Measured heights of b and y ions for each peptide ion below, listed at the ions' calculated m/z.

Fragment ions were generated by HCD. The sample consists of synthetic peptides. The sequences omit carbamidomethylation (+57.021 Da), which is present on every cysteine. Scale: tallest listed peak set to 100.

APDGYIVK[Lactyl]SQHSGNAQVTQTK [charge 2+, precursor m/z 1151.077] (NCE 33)
147.113	7% "y1"
248.160	41% "y2"
284.124	12% "b3"
341.146	15% "b4"
376.219	20% "y3"
477.267	100% "y4"
504.209	74% "b5"
576.335	31% "y5"
617.293	51% "b6"
693.342	11% "y13 2+"
704.394	23% "y6"
716.361	30% "b7"
775.431	21% "y7"
799.384	10% "b15 2+"
842.934	16% "y15 2+"
863.413	13% "b16 2+"
916.477	21% "b8"
946.495	29% "y9"
1009.519	30% "y18 2+"
1033.527	43% "y10"
1115.559	10% "y20 2+"
1170.586	54% "y11"
1268.627	15% "b11"
1298.645	12% "y12"
1385.677	65% "y13"
1526.723	13% "b14"
1585.793	53% "y14"
1684.861	42% "y15"
1725.819	22% "b16"
1797.945	12% "y16"

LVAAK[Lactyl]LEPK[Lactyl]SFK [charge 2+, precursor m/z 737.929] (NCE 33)
147.113	22% "y1"
213.160	43% "b2"
284.197	22% "b3"
294.181	3% "y2"
355.234	6% "b4"
381.213	17% "y3"
555.350	4% "b5"
560.816	6% "y8 2+"
581.329	5% "y4"
668.434	2% "b6"
678.382	100% "y5"
807.425	36% "y6"
920.509	57% "y7"
1120.625	27% "y8"
1191.662	22% "y9"
1262.699	32% "y10"
1361.767	2% "y11"

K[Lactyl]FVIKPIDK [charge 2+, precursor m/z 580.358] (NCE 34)
147.113	19% "y1"
262.140	42% "y2"
348.192	47% "b2"
375.224	13% "y3"
406.766	3% "y7 2+"
447.260	58% "b3"
472.277	100% "y4"
480.300	5% "y8 2+"
560.344	8% "b4"
600.372	35% "y5"
688.439	10% "b5"
713.456	35% "y6"
785.492	2% "b6"
812.524	67% "y7"
898.576	5% "b7"
959.592	24% "y8"
1013.603	6% "b8"

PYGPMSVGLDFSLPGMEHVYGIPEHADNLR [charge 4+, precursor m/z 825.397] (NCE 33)
175.119	7% "y1"
261.123	7% "b2"
288.203	2% "y2"
318.145	13% "b3"
363.188	20% "y6 2+"
402.246	19% "y3"
415.198	4% "b4"
427.709	2% "y7 2+"
476.236	36% "y8 2+"
517.273	6% "y4"
546.238	18% "b5"
561.289	1% "y10 2+"
588.310	22% "y5"
594.286	2% "y15 3+"
613.293	3% "y16 3+"
633.270	14% "b6"
642.820	4% "y11 2+"
645.644	28% "y17 3+"
692.354	4% "y12 2+"
725.369	22% "y6"
732.339	12% "b7"
760.884	10% "y13 2+"
761.372	9% "y20 3+"
789.360	12% "b8"
825.405	6% "y14 2+"
854.411	8% "y7"
890.925	3% "y15 2+"
902.444	8% "b9"
919.436	8% "y16 2+"
951.464	100% "y8"
958.440	2% "b18 2+"
967.963	98% "y17 2+"
1007.974	2% "b19 2+"
1017.471	31% "b10"
1024.505	8% "y18 2+"
1064.548	7% "y9"
1068.021	8% "y19 2+"
1121.570	31% "y10"
1141.555	4% "y20 2+"
1164.539	3% "b11"
1199.068	8% "y21 2+"
1251.571	9% "b12"
1255.610	2% "y22 2+"
1284.121	6% "y23 2+"
1284.633	55% "y11"
1333.655	2% "y24 2+"
1364.656	3% "b13"
1383.702	16% "y12"
1520.760	7% "y13"
1934.918	3% "y17"

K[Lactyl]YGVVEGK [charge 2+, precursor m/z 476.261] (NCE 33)
147.113	28% "y1"
204.134	65% "y2"
333.177	43% "y3"
364.187	23% "b2"
421.208	26% "b3"
432.245	35% "y4"
520.277	12% "b4"
531.314	5% "y5"
588.335	100% "y6"
619.345	2% "b5"
751.398	43% "y7"
805.409	3% "b7"

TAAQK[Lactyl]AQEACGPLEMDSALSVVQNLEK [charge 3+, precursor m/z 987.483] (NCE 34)
147.113	33% "y1"
173.092	15% "b2"
244.129	74% "b3"
276.155	24% "y2"
503.282	37% "y4"
572.304	36% "b5"
631.341	34% "y5"
643.341	19% "b6"
730.409	73% "y6"
771.400	16% "b7"
829.478	29% "y7"
900.442	27% "b8"
916.510	100% "y8"
971.479	16% "b9"
1029.594	62% "y9"
1187.663	22% "y11"
1302.690	34% "y12"
1398.668	23% "b13"
1433.730	36% "y13"

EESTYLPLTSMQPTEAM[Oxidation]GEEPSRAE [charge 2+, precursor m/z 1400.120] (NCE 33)
259.092	28% "b2"
559.283	100% "y5"
874.390	33% "y8"
1419.606	43% "y13"
1678.705	24% "y15"

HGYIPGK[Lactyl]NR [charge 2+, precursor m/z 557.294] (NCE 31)
175.119	20% "y1"
195.088	84% "b2"
289.162	2% "y2"
322.180	1% "y5 2+"
358.151	50% "b3"
378.722	1% "y6 2+"
471.235	43% "b4"
489.278	2% "y3"
546.299	6% "y4"
568.288	2% "b5"
643.352	100% "y5"
756.436	34% "y6"
825.425	3% "b7"
919.500	39% "y7"
939.468	1% "b8"
976.521	56% "y8"

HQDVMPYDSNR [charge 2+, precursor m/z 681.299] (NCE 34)
175.119	42% "y1"
266.125	56% "b2"
289.162	4% "y2"
376.194	66% "y3"
381.152	31% "b3"
480.220	23% "b4"
491.221	7% "y4"
491.227	7% "y8 2+"
594.243	2% "b10 2+"
611.261	16% "b5"
654.284	5% "y5"
751.337	92% "y6"
882.377	41% "y7"
981.446	45% "y8"
986.404	2% "b8"
1096.473	100% "y9"
1224.531	48% "y10"

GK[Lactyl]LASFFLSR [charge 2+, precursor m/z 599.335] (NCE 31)
175.119	58% "y1"
258.145	96% "b2"
262.151	32% "y2"
371.229	59% "b3"
375.235	1% "y3"
412.221	21% "b7 2+"
512.279	6% "b9 2+"
522.303	22% "y4"
570.824	7% "y9 2+"
669.372	16% "y5"
756.404	58% "y6"
827.441	50% "y7"
940.525	100% "y8"
1023.551	4% "b9"

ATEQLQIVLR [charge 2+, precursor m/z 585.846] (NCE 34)
173.092	29% "b2"
175.119	60% "y1"
288.203	25% "y2"
302.135	5% "b3"
387.271	47% "y3"
430.193	11% "b4"
500.355	53% "y4"
543.277	5% "b5"
628.414	92% "y5"
741.498	100% "y6"
869.557	75% "y7"
998.599	65% "y8"